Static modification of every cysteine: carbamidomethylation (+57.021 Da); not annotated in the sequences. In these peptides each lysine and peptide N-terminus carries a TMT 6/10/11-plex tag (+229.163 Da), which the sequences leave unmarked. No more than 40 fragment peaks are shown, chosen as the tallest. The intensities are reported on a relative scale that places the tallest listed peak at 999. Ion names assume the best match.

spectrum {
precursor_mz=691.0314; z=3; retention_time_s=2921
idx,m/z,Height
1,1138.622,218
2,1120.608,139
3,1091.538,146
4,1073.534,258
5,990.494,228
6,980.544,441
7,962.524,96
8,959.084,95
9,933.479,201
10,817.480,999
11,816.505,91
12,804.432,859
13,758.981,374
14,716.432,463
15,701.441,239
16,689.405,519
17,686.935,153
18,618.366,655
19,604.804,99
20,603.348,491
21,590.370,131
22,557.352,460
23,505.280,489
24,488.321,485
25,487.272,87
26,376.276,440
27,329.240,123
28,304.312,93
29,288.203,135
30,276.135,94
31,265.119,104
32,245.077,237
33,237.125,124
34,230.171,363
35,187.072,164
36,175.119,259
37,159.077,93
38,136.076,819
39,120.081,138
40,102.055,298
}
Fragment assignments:
175.119  y1 +R
288.203  y2 +L
488.321  y4 +SI
603.348  y5 +D
716.432  y6 +L
817.480  y7 +T
980.544  y8 +Y
1138.622  y10 +GT
505.280  b3 +TSS
618.366  b4 +I
689.405  b5 +A
804.432  b6 +D
933.479  b7 +E
990.494  b8 +G
1091.538  b9 +T
962.524  y8-H2O
1120.608  y10-H2O
487.272  b3-H2O
1073.534  b9-H2O
590.370  a4
159.077  GT internal
187.072  AD internal
237.125  TY-CO internal
245.077  DE internal
265.119  TY internal
102.055  immonium E
136.076  immonium Y
230.171  intact tag
Assignment: TSSIADEGTYTLDSILR - 99%
Modified residues: only the fixed ones
Molecular formula: C86[13C]4H148N21[15N]O33
Bonds covered: 13 of 16
Species: Rattus norvegicus
Residues the ladder does not order: T1-S3, S14-I15

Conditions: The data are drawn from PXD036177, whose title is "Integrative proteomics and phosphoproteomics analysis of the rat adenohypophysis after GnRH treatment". Sample: Rattus norvegicus. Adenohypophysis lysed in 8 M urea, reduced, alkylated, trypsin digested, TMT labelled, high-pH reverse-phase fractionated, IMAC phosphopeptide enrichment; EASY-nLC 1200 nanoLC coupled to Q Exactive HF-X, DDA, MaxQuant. Recorded for this sample: material: adenohypophysis; multiplexed conditions: negative control and GnRH (gonadorelin) treated. Protease used: trypsin. MS/MS fragmentation: HCD.